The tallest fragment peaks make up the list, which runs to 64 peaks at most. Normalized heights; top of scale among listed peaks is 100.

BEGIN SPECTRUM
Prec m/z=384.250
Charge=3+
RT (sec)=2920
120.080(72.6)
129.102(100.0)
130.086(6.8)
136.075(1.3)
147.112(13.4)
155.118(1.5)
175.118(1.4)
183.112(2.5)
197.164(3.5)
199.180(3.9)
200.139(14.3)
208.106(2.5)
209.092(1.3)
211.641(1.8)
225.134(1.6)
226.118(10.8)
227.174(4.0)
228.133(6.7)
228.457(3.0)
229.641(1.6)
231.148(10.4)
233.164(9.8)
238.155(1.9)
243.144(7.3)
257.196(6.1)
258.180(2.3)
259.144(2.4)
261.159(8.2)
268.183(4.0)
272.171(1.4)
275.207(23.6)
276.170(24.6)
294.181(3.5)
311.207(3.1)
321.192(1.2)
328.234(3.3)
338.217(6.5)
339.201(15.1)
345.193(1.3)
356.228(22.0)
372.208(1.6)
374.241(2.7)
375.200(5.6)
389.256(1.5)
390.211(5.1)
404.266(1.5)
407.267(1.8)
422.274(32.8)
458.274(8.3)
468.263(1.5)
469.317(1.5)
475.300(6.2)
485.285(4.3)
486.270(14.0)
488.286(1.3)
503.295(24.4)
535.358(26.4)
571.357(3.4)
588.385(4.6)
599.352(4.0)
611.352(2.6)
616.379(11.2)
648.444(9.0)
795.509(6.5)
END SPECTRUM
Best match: KNIFLLFKK, probability 0.99
PTMs: none
Molecular formula: C58H95N13O11
Calculated monoisotopic mass: 1149.7274 Da
Bond coverage: 7 of 8
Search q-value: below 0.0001
From protein: Double-stranded RNA-specific adenosine deaminase (ADAR, P55265)
Position in protein: 1159-1167
Species: Homo sapiens
Observed mass: 1149.728 Da
Explained peaks:
y1	147.112
y2	275.207
y3	422.274
y3++	211.641
y4	535.358
y4++	268.183
y5	648.444
y6	795.509
b2	243.144
b3	356.228
b4	503.295
b5	616.379
y1-H2O	129.102
y1-NH3	130.086
y2-H2O	257.196
y2-NH3	258.180
y3-H2O	404.266
b2-H2O	225.134
b2-NH3	226.118
b3-H2O	338.217
b3-NH3	339.201
b4-H2O	485.285
b4-NH3	486.270
b5-NH3	599.352
a3	328.234
a4	475.300
a5	588.385
LL-CO internal	199.180
NI-CO internal	200.139
LL internal	227.174
NI internal	228.133
IF-CO internal	233.164
IF internal	261.159
FK internal	276.170
IFL internal	374.241
NIF internal	375.200
LFK internal	389.256
NIFL internal	488.286
imm(F)	120.080

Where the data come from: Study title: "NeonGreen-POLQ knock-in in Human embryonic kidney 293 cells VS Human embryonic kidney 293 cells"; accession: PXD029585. The specimen is from Homo sapiens. Experimental condition: strain: HEK-293T; material: nuclear extract; extract: mNeonGreen-Trap immunoprecipitation. Protein digestion was performed with trypsin. Note that the data were acquired on Orbitrap Exploris 480 with HCD fragmentation.